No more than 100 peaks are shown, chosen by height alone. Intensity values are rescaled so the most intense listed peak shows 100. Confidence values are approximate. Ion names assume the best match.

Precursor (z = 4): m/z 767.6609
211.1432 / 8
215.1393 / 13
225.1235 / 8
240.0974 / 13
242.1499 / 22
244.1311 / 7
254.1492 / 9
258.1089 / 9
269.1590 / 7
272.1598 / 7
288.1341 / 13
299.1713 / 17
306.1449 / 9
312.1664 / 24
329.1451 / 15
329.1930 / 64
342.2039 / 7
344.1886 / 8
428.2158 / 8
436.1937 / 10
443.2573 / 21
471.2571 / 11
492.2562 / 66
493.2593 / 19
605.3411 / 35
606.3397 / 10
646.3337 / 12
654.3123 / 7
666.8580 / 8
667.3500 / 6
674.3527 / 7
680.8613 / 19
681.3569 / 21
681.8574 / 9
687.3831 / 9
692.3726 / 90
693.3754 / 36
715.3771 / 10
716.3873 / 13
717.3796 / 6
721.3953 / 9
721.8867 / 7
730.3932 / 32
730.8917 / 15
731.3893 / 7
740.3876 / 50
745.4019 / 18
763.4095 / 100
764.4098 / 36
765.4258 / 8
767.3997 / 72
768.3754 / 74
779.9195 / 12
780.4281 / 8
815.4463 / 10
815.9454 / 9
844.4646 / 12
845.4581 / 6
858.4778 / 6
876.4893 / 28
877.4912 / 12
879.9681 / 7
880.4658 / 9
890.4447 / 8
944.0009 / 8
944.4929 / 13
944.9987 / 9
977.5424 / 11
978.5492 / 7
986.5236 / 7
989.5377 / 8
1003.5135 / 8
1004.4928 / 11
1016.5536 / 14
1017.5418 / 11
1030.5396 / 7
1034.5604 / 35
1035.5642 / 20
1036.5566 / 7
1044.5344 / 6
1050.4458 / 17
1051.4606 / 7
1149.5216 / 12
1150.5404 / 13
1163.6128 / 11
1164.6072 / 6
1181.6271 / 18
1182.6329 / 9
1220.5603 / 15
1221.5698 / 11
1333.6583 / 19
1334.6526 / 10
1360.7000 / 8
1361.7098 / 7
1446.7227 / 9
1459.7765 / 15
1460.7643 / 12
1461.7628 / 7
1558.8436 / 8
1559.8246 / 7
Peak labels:
- y3, 329.1930
- y4, 492.2562
- y5, 605.3411
- y6, 692.3726
- y7, 763.4095
- y8, 876.4893
- y9, 977.5424
- y10, 1034.5604
- y11, 1181.6271
- b3, 244.1311
- b6, 471.2571
- b8, 715.3771
- b14, 1360.7000
- b14++, 680.8613
- b15, 1459.7765
- b15++, 730.3932
- b16, 1558.8436
- b16++, 779.9195
- b17++, 815.4463
- b18++, 879.9681
- b19++, 944.0009
- b20++, 1017.5418
- y3-NH3, 312.1664
- y6-H2O, 674.3527
- y7-H2O, 745.4019
- y8-H2O, 858.4778
- y10-H2O, 1016.5536
- y11-H2O, 1163.6128
- y12-H2O++, 646.3337
- b15-H2O++, 721.3953
- b15-NH3++, 721.8867
- a8, 687.3831
- int(LP), 211.1432
- int(TL), 215.1393
- int(EQ-H2O), 240.0974
- int(GTL-H2O), 254.1492
- int(EQ), 258.1089
- int(GTL), 272.1598
- int(FGT-H2O), 288.1341
- int(FGT), 306.1449
- int(AEQ), 329.1451
- int(VAEQ), 428.2158
- int(PNHS), 436.1937
- y4 M+1, 493.2593
- y5 M+1, 606.3397
- b14++ M+1, 681.3569
- b14++ M+2, 681.8574
- y6 M+1, 693.3754
- b15++ M+1, 730.8917
- b15++ M+2, 731.3893
- y7 M+1, 764.4098
- b16++ M+1, 780.4281
- b17++ M+1, 815.9454
- y8 M+1, 877.4912
- b18++ M+1, 880.4658
- y9 M+1, 978.5492
- y10 M+1, 1035.5642
- y11-H2O M+1, 1164.6072
- y11 M+1, 1182.6329
- b14 M+1, 1361.7098
Possible peptides: {"VGSGGIMLPNHSPLVVAEQFGTLASLYPGR": 0.90}
Calculated mass: 3066.5961 Da | Matched intensity: 65% | Cleavages seen: 17 of 29 | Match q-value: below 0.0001 | Residues the ladder does not order: V1-S3, G4-I6, M7-L8, P9-L14, P28-R30
Probable second peptide in the scan: LQGITLEVIIAVGHTDSFGSDK [z=3] - b2 242.1499, b3 299.1713, y10 1050.4458, y11 1149.5216, y12 1220.5603, y14 1446.7227

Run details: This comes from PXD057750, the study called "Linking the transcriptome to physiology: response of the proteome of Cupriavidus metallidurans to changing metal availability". Species of origin: Cupriavidus metallidurans CH34. Sample details: medium: Tris-buffered mineral salt medium with sodium gluconate. enzyme=trypsin. MS instrument: Orbitrap Exploris 480 | fragmentation: HCD.